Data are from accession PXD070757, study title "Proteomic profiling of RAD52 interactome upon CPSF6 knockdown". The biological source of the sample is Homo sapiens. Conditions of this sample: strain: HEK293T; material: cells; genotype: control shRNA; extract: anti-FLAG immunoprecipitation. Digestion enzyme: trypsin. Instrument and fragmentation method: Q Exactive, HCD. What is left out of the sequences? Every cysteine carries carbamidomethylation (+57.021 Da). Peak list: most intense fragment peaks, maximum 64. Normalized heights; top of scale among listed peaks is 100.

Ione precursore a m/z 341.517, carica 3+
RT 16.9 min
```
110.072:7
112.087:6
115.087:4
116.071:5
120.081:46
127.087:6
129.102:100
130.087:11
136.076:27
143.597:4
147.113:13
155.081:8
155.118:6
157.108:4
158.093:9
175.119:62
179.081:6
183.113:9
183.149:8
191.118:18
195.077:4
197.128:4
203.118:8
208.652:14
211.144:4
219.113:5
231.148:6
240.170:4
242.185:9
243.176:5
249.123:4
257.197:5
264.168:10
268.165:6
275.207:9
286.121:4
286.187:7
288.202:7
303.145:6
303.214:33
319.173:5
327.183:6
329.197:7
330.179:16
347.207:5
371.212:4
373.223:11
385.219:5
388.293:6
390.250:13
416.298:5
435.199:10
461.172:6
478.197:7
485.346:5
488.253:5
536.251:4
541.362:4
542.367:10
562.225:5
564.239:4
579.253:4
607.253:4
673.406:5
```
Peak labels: 175.119 (y_1 +R), 303.214 (y_2 +K), 416.298 (y_3 +L), 208.652 (y_3 2+), 607.253 (b_4), 157.108 (y_1-H2O), 158.093 (y_1-NH3), 286.187 (y_2-NH3), 143.597 (y_2-NH3 2+), 264.168 (y_4-H2O 2+), 179.081 (a_1), 579.253 (a_4), 112.087 (imm. R-NH3), 136.076 (imm. Y)
Call: (carb)-YRDELKR
Reliability: 50%
Observed mass: 1021.529 Da